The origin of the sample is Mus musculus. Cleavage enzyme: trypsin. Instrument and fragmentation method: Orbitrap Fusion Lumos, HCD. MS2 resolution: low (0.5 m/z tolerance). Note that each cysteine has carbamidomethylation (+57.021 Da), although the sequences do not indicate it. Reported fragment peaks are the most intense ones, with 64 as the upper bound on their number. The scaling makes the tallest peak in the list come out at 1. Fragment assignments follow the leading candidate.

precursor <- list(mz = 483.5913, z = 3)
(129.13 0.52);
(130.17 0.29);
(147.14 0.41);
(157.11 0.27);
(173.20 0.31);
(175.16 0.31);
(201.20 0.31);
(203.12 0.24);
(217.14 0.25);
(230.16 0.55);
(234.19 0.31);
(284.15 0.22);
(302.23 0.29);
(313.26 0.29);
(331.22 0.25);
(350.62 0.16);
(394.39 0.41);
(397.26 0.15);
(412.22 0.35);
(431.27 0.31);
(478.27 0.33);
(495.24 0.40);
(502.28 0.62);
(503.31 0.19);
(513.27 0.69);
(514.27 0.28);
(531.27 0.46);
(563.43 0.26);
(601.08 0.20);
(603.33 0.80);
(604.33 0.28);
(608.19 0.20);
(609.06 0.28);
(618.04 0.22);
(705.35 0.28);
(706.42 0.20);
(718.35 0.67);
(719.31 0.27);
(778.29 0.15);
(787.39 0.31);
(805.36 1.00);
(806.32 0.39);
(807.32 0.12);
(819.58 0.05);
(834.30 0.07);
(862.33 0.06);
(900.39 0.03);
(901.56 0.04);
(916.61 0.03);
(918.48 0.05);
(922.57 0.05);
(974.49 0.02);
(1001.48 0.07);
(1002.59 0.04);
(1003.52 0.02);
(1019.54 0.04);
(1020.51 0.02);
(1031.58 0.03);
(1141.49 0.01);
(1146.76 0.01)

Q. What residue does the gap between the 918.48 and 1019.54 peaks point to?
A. Taking the difference yields 101.06, in agreement with threonine (T), residue mass 101.05.

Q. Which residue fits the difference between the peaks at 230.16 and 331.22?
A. The distance between the peaks is 101.06, which fits the residue mass of threonine (T), 101.05.

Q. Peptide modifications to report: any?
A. None.

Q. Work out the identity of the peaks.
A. 805.36 is y8, 603.33 is y6, 513.27 is b5-H2O, 718.35 is y7, 502.28 is y5, 230.16 is b2, 129.13 is y1-H2O, 531.27 is b5, 147.14 is y1, 806.32 is y8 M+1, 412.22 is b4-H2O, 431.27 is y4, 302.23 is y6++, 604.33 is y6 M+1, 719.31 is y7 M+1, 331.22 is b3, 918.48 is y9, 1019.54 is y10, 900.39 is y9-H2O, 1020.51 is y10 M+1

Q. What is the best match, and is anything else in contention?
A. TQTVTISDTANAVK
Certainty: very high, 99%

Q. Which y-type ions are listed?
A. y1, y4, y5, y6, y7, y8, y9 and y10.

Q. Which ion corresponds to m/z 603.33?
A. What appears at m/z 603.33 is y6, namely the last 6 residues (TANAVK), charge 1+.

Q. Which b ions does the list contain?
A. b2, b3 and b5.

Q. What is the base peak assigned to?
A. The signal at m/z 805.36 corresponds to y8, namely the last 8 residues (SDTANAVK), charge 1+.